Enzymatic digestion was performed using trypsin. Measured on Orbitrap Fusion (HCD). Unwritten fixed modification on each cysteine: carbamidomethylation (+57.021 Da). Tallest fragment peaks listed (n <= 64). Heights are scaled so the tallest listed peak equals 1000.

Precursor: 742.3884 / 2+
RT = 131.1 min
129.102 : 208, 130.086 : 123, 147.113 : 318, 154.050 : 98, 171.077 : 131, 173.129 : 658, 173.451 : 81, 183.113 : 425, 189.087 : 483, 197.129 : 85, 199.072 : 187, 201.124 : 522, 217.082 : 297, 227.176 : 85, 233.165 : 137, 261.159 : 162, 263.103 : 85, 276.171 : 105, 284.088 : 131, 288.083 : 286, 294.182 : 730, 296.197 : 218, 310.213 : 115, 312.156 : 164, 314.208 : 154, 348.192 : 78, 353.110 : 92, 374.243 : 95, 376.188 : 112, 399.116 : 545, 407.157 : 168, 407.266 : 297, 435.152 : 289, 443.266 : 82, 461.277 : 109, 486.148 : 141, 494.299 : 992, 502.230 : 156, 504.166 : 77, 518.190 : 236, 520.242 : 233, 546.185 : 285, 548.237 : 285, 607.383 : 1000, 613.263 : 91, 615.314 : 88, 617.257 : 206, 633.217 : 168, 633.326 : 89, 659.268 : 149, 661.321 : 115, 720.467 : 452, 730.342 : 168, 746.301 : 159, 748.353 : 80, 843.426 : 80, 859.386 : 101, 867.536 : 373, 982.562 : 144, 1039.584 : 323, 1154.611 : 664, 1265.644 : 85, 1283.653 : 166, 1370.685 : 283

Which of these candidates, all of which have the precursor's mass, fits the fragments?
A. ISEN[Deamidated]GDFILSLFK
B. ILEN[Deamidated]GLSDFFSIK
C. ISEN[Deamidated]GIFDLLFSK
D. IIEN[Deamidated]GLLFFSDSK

(A)

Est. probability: 99%
Marked peaks: 607.383: y5, 494.299: y4, 294.182: y2, 1154.611: y10, 173.129: a2, 201.124: b2, 189.087: SE-CO internal, 720.467: y6, 183.113: b2-H2O, 867.536: y7, 1039.584: y9, 147.113: y1, 217.082: SE internal, 407.266: y3, 435.152: N[Deamidated]GDF internal, 288.083: N[Deamidated]GD internal, 1370.685: y12, 296.197: ILS-H2O internal, 129.102: y1-H2O, 199.072: SE-H2O internal, 1283.653: y11, 312.156: b3-H2O, 261.159: FI internal, 746.301: b7-H2O, 314.208: ILS internal, 982.562: y8, 233.165: FI-CO internal, 130.086: y1-NH3, 376.188: DFI internal, 461.277: FILS internal, 276.171: y2-H2O, 859.386: b8-H2O, 374.243: FIL internal, 633.326: y11-H2O²⁺, 1265.644: y11-H2O, 263.103: DF internal, 227.176: IL internal, 348.192: SLF internal